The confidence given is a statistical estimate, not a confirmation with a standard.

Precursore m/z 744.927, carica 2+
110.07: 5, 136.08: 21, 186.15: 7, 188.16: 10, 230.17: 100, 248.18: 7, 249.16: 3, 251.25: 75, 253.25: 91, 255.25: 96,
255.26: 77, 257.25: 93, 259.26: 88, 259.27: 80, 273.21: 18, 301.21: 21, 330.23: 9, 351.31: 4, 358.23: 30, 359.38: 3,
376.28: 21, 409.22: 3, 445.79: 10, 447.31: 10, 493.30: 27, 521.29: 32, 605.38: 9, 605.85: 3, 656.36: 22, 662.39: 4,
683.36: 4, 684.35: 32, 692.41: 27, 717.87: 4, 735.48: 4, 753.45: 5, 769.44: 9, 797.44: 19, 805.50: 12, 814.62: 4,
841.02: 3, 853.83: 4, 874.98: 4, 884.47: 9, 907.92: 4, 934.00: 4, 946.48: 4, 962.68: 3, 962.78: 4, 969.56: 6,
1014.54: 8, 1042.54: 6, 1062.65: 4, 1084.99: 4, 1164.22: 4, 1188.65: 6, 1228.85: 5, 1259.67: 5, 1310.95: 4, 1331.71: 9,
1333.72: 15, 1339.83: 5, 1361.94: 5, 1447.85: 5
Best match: [+229.1629]-AGYYLSGTAK[+229.1629]
Estimated probability: 0.99
Modifications: a TMT 6/10/11-plex tag on the N-terminus and a TMT 6/10/11-plex tag on K10 | Elemental formula: C63[13C]8H111N13[15N]2O19 | Monoisotopic mass: 1487.8390 Da | From protein: N-acetylglucosamine-1-phosphate transferase, gamma subunit (MGAL_10B021767, A0A8B6H4G2) | Position in protein: 248-257 | Observed mass: 1487.839 Da
Assigned peaks: 136.08 -> immonium Y, 230.17 -> whole tag, 273.21 -> a1, 301.21 -> b1, 330.23 -> a2, 358.23 -> b2, 376.28 -> y1, 447.31 -> y2, 493.30 -> a3, 521.29 -> b3, 605.38 -> y4, 656.36 -> a4, 684.35 -> b4, 692.41 -> y5, 769.44 -> a5, 797.44 -> b5, 805.50 -> y6, 884.47 -> b6, 1014.54 -> a8, 1042.54 -> b8, 1188.65 -> y9

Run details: The sample was obtained from Mytilus galloprovincialis. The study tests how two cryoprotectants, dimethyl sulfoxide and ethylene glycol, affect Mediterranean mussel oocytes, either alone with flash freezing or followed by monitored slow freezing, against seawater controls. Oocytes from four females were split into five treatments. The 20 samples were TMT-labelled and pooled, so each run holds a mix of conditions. For digestion, trypsin was used. The experiment used LTQ Orbitrap Elite as its mass spectrometer.